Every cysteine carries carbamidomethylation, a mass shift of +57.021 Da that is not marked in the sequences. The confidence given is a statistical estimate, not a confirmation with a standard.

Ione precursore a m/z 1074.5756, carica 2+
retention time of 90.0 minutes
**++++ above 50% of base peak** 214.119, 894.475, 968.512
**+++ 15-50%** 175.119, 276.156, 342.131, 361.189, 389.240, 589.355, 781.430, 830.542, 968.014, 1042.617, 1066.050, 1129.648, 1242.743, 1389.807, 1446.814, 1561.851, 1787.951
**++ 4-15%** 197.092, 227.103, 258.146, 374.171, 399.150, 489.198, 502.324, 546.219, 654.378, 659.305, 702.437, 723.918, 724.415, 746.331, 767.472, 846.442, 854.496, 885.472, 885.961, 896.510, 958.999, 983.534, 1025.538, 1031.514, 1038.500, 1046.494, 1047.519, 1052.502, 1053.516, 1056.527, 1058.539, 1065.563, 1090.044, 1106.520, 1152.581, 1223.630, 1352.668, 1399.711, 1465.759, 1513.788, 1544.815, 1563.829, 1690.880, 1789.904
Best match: VNFPEN(deam)GFLSPDKLSLLEK
Posterior probability: 0.99
Modified residues: deamidation on N6
Molecular formula: C99H154N22O31
Calculated mass: 2147.1150 Da
Error: +10.1 ppm
Share of listed intensity explained: 79%
Backbone bonds with an ion: 15 of 18
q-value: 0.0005
Protein match: DnaJ homolog subfamily A member 1 (DNAJA1, P31689)
Organism: Homo sapiens
Precursor neutral mass: 2147.137 Da
Order taken from the database: V1-N2, P11-D12, E18-K19
Annotation: 197.092 (b2-NH3), 214.119 (b2), 227.103 (internal PE), 258.146 (y2-H2O), 276.156 (y2), 342.131 (internal PEN(deam)), 361.189 (b3), 374.171 (internal FPE), 389.240 (y3), 399.150 (internal PEN(deam)G), 489.198 (internal FPEN(deam)), 502.324 (y4), 546.219 (internal PEN(deam)GF), 589.355 (y5), 659.305 (internal PEN(deam)GFL), 702.437 (y6), 723.918 (y13++), 724.415 (y13++ iso1), 781.430 (y14++), 830.542 (y7), 885.472 (y16-H2O++), 885.961 (y16-NH3++), 894.475 (y16++), 958.999 (y17-H2O++), 968.014 (y17++), 968.512 (y17++ iso1), 1042.617 (y9), 1065.563 (precursor-H2O++), 1066.050 (precursor-NH3++), 1106.520 (b10), 1129.648 (y10), 1242.743 (y11), 1389.807 (y12), 1446.814 (y13), 1544.815 (y14-NH3), 1561.851 (y14), 1690.880 (y15), 1787.951 (y16)

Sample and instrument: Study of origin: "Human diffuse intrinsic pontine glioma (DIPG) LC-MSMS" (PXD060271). The analysed material came from Homo sapiens. The protein sample was treated with trypsin for digestion. Mass spectrometer Q Exactive HF, fragmentation HCD.